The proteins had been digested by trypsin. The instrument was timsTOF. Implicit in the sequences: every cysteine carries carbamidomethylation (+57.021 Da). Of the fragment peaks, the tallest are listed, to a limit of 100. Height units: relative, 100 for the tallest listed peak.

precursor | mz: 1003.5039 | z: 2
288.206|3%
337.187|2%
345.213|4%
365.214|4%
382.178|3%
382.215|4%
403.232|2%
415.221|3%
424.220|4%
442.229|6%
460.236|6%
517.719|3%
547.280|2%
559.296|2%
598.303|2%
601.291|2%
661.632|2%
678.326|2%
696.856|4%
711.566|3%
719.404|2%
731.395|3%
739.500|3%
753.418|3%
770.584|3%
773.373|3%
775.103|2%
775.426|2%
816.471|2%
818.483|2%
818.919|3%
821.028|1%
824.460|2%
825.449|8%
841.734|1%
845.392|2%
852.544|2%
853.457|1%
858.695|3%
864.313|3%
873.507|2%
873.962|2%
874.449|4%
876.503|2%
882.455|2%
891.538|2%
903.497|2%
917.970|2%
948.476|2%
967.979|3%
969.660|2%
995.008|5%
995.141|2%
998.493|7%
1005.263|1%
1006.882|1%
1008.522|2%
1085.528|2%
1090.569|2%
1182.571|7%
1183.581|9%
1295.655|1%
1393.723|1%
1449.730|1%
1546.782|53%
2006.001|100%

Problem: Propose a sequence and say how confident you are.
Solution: ATSLSPGPLPSPQPEGSDLR
Posterior probability: 99%

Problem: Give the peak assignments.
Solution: 288.206 -> y(2), 403.232 -> y(3), 442.229 -> b(5)-18, 460.236 -> b(5), 547.280 -> y(5), 696.856 -> y(13)^2+, 773.373 -> y(7), 824.460 -> b(9), 873.962 -> y(17)^2+, 903.497 -> b(10)-18, 967.979 -> y(19)^2+, 995.008 -> precursor-17^2+, 998.493 -> y(9), 1008.522 -> b(11), 1085.528 -> y(10), 1182.571 -> y(11), 1183.581 -> y(11) isotope, 1295.655 -> y(12), 1449.730 -> y(14), 1546.782 -> y(15), 2006.001 -> precursor

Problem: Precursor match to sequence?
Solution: From the calculated m/z, 1003.5131, an error of -9.2 ppm follows.

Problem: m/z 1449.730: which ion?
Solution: Ion y(14) is the peak at m/z 1449.730: the last 14 residues (GPLPSPQPEGSDLR), charge 1+.